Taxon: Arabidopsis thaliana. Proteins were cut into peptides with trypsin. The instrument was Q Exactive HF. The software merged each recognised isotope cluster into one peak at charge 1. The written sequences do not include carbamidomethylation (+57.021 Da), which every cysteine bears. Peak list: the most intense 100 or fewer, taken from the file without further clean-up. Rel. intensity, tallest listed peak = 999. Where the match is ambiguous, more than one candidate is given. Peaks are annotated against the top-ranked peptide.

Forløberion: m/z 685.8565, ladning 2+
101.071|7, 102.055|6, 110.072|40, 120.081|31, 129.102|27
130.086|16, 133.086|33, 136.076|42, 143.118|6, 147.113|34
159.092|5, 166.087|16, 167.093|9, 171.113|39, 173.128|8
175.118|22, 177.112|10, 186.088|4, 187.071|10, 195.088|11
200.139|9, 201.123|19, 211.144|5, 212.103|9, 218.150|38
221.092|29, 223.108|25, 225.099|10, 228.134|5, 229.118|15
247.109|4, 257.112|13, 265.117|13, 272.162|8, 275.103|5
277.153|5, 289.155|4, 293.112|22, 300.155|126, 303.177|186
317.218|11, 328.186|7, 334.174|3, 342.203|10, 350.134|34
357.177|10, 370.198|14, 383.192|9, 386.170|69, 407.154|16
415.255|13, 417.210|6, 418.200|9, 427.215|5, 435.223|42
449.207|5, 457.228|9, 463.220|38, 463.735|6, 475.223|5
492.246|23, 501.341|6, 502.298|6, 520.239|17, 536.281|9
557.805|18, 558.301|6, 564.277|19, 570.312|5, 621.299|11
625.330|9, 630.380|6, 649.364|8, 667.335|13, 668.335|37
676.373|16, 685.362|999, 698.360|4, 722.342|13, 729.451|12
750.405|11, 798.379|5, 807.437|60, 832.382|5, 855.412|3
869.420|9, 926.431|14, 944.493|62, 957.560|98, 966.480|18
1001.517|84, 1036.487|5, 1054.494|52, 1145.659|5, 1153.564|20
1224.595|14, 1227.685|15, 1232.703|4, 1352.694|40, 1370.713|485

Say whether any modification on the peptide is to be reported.
Modified: yes (formylation on the N-terminus).

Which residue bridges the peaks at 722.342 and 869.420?
The interval measures 147.078 and matches phenylalanine (F), residue mass 147.068.

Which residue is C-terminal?
K, lysine.

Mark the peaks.
m/z 147.113: y1 +K
m/z 218.150: y2 +A
m/z 317.218: y3 +V
m/z 502.298: y5 +GQ
m/z 649.364: y6 +F
m/z 807.437: y8 +GT
m/z 944.493: y9 +H
m/z 1001.517: y10 +G
m/z 557.805: y11(2+) +L
m/z 1227.685: y12 +L
m/z 257.112: b2 +[Formyl]-DL
m/z 370.198: b3 +L
m/z 427.215: b4 +G
m/z 564.277: b5 +H
m/z 621.299: b6 +G
m/z 722.342: b7 +T
m/z 869.420: b8 +F
m/z 926.431: b9 +G
m/z 1054.494: b10 +Q
m/z 1153.564: b11 +V
m/z 1224.595: b12 +A
m/z 129.102: y1-H2O
m/z 130.086: y1-NH3
m/z 200.139: y2-H2O
m/z 201.123: y2-NH3
m/z 1036.487: b10-H2O
m/z 229.118: a2
m/z 342.203: a3
m/z 536.281: a5
m/z 1370.713: precursor
m/z 101.071: Q immonium
m/z 110.072: H immonium
m/z 120.081: F immonium

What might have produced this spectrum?
[Formyl]-DLLGHGTFGQVAK
Chance of being right: 85%
Other contenders: none close

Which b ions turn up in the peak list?
b2, b3, b4, b5, b6, b7, b8, b9, b10, b11 and b12.

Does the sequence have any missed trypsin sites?
No missed cleavages.